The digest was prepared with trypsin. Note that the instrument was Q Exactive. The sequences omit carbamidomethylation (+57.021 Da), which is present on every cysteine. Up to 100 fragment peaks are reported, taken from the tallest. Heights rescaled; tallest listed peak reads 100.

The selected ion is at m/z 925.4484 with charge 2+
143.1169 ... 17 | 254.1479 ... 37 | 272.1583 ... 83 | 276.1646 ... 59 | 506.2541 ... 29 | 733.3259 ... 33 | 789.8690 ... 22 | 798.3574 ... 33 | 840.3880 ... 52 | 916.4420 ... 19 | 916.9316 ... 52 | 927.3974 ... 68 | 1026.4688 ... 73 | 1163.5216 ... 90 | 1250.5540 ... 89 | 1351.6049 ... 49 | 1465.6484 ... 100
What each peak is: a2 = 143.12, b3-H2O = 254.15, b3 = 272.16, y2 = 276.16, y4 = 506.25, y12²⁺ = 733.33, y13²⁺ = 789.87, y6 = 798.36, y14²⁺ = 840.39, parent-H2O²⁺ = 916.44, parent-NH3²⁺ = 916.93, y7 = 927.40, y8 = 1026.47, y9 = 1163.52, y10 = 1250.55, y11 = 1351.60, y12 = 1465.65
Ranked matches:
- GITINTSHVEYETETR [very strong]
Mods: none; Molecular formula: C78H124N22O30; Error: -1.7 ppm; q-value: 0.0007